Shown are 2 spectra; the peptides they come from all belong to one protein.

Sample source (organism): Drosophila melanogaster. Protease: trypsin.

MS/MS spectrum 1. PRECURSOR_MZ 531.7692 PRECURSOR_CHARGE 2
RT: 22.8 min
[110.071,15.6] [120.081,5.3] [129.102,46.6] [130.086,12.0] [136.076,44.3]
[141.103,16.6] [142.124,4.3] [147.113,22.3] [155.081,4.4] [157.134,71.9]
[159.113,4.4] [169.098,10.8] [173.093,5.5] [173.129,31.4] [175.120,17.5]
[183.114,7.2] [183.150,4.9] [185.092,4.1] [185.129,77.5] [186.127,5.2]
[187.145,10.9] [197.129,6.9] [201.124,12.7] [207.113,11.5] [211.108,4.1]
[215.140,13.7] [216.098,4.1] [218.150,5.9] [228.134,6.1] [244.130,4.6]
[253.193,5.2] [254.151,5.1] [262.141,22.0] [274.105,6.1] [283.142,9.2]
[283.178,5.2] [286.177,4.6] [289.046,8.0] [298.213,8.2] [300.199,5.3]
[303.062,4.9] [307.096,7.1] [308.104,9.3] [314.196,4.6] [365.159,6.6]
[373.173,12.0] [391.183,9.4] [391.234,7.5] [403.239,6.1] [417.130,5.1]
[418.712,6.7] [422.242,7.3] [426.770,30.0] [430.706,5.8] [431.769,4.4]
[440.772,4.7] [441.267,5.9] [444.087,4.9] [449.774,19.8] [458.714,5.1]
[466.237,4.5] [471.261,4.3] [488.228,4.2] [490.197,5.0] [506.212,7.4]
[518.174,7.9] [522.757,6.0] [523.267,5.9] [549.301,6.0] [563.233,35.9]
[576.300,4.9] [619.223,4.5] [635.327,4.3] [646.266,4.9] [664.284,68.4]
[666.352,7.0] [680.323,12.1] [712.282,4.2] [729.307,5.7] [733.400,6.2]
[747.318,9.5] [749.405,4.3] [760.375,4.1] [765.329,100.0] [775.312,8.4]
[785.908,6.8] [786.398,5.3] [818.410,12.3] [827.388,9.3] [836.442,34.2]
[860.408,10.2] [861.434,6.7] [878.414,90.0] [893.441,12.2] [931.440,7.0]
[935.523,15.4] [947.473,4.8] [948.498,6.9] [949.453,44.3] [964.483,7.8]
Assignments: y1 +K (147.113) | y2 +D (262.141) | y3 +E (391.183) | y4 +D (506.212) | y5 +G (563.233) | y6 +T (664.284) | y7 +T (765.329) | y8 +L (878.414) | y9 +A (949.453) | b2 +LA (185.129) | b3 +L (298.213) | y1-18 (129.102) | y1-17 (130.086) | y2-18 (244.130) | y3-18 (373.173) | y6-18 (646.266) | y7-18 (747.318) | y8-18 (860.408) | y8-18^2 (430.706) | y9-18 (931.440) | a2 (157.134) | LT-28 internal (187.145) | LT-18 internal (197.129) | LT internal (215.140) | TGD internal (274.105) | ALT internal (286.177) | GDED internal (417.130)
ID: LALTTGDEDK
Posterior probability: 99%
Other possibilities: none close

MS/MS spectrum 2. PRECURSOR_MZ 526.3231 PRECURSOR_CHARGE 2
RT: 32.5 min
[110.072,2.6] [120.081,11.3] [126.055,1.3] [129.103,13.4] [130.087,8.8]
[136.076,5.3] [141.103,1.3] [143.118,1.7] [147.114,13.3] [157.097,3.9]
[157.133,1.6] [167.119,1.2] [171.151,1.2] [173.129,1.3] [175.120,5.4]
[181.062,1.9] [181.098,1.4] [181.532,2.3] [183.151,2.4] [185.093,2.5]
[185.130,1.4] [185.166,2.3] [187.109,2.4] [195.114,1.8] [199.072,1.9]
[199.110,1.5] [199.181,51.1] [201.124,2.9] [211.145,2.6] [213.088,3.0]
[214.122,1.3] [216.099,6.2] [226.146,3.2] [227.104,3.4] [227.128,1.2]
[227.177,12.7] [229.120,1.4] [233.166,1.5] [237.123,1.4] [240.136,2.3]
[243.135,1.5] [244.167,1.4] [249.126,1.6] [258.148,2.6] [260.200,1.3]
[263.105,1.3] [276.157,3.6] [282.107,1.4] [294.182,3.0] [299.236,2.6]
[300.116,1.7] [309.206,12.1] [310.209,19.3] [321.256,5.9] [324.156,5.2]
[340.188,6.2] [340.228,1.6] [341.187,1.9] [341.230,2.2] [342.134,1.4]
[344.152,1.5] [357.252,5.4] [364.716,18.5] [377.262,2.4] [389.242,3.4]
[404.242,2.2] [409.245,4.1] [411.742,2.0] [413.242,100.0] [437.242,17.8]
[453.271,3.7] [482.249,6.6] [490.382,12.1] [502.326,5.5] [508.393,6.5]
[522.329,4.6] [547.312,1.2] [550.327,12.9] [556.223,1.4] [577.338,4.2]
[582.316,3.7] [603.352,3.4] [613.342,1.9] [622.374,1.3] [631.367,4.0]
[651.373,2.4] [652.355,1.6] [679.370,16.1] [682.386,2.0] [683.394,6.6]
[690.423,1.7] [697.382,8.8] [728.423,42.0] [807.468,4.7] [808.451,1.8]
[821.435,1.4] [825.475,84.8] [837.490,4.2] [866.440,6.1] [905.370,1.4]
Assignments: y1 +K (147.114) | y2 +E (276.157) | y3 +I (389.242) | y4 +I (502.326) | y5 +E (631.367) | y6 +P (728.423) | y6^2 (364.716) | y7 +P (825.475) | y7^2 (413.242) | b2 +II (227.177) | b5 +PPE (550.327) | y1-18 (129.103) | y1-17 (130.087) | y2-18 (258.148) | y7-18 (807.468) | y7-17 (808.451) | a2 (199.181) | a5 (522.329) | PP-28 internal (167.119) | IP-28 internal (183.151) | PP internal (195.114) | PE-28 internal (199.110) | IP internal (211.145) | PE internal (227.104) | EI internal (243.135) | PPE internal (324.156) | PEI internal (340.188) | IPPE internal (437.242) | PEII internal (453.271) | PEIIE internal (582.316) | PPEIIE internal (679.370)
ID: IIPPEIIEK
Posterior probability: 99%
Other possibilities: none close

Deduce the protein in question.
RNA helicase (Rs1, Q7JQN4).

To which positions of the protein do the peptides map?
IIPPEIIEK (530-538), LALTTGDEDK (601-610).

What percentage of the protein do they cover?
19 of 782 residues covered (2%).